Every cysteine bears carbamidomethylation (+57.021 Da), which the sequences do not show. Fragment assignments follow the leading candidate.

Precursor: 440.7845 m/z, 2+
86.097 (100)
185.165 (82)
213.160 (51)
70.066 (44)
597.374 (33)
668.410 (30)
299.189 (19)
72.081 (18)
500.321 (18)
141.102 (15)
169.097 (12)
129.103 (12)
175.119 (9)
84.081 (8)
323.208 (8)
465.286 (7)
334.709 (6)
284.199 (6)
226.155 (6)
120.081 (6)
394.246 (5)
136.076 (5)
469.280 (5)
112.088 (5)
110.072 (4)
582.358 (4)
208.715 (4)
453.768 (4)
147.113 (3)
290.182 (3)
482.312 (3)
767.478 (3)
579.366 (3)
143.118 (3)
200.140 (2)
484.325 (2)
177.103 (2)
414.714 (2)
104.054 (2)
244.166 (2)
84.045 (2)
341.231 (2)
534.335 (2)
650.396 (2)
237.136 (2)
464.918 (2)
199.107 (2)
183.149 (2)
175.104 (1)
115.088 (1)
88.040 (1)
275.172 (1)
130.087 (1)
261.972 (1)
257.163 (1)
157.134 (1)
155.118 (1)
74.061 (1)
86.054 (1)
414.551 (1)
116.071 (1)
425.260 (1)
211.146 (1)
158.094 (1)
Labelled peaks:
ion	m/z
y1	147.11
y3	275.17
y5	500.32
y6	597.37
y6²⁺	299.19
y7	668.41
y7²⁺	334.71
y8	767.48
b2	213.16
b3	284.20
y1-H2O	129.10
y1-NH3	130.09
y3-H2O	257.16
a2	185.17
int AP-CO	141.10
int AP	169.10
int KA	200.14
int PK	226.16
int PPK	323.21
int APPK	394.25
immonium P	70.07
immonium V	72.08
immonium K-NH3	84.08
immonium L/I	86.10
Likeliest peptide: IVAPPKAGK [0.99]
PTMs: none
Share of listed intensity explained: 82%
Order not fixed by the main ion series: P5-K6, A7-G8

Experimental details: The peptides result from digestion with trypsin. The instrument was Q Exactive, and the fragmentation method was HCD.